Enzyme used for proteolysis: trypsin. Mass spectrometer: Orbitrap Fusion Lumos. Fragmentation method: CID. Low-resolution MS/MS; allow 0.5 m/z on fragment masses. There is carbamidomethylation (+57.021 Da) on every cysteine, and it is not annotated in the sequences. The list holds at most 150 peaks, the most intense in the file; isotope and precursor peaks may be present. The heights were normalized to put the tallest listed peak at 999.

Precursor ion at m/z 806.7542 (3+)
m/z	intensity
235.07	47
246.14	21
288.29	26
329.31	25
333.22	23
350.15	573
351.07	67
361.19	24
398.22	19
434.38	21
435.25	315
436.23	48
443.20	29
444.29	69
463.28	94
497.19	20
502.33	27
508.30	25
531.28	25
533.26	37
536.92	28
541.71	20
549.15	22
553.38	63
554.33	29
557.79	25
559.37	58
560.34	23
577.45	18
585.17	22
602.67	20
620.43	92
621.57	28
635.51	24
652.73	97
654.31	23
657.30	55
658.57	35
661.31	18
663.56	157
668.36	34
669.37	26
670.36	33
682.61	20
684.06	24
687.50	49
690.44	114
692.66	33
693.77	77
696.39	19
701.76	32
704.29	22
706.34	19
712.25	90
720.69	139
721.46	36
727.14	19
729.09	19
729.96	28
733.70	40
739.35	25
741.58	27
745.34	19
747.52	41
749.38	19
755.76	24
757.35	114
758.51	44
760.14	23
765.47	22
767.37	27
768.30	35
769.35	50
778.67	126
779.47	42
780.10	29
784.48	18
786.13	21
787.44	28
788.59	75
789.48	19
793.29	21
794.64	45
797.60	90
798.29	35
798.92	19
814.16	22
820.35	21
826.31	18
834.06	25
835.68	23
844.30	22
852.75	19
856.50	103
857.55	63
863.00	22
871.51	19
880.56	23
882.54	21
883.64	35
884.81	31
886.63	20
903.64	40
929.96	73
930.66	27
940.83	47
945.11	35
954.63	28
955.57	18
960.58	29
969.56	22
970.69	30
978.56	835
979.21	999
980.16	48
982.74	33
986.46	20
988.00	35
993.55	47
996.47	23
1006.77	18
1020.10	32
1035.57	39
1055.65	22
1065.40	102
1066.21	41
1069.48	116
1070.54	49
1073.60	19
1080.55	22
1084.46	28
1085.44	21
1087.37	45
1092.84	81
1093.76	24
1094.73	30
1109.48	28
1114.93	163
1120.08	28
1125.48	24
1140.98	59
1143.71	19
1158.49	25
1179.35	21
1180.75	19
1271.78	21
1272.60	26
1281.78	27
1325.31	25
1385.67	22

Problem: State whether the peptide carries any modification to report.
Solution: Nope.

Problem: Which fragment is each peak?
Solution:
y2 +AR: 246.14
y4 +VV: 444.29
y5 +D: 559.37
y6 +K: 687.50
y8 +CL: 960.58
y13^2: 778.67
y16^3 +SSQ: 620.43
y17^2 +P: 978.56
y18^3 +I: 690.44
y19^2 +D: 1092.84
b2 +YA: 235.07
b3 +D: 350.15
b4 +I: 463.28
y11^3 or a4: 435.25
y11^2 or y17^3: 652.73
b3+i: 351.07

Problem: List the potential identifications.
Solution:
1) YADIPSSQRPLTECLKDVVAR	confident, 99%

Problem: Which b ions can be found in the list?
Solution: b2, b3 and b4.

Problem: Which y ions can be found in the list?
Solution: y2, y4, y5, y6, y8, y13, y16, y17, y18 and y19.

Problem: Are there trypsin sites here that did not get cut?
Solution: 1 missed, following K16.

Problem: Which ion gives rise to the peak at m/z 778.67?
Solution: The peak at m/z 778.67 is the ion y13^2, which here means the last 13 residues (RPLTECLKDVVAR), charge 2+.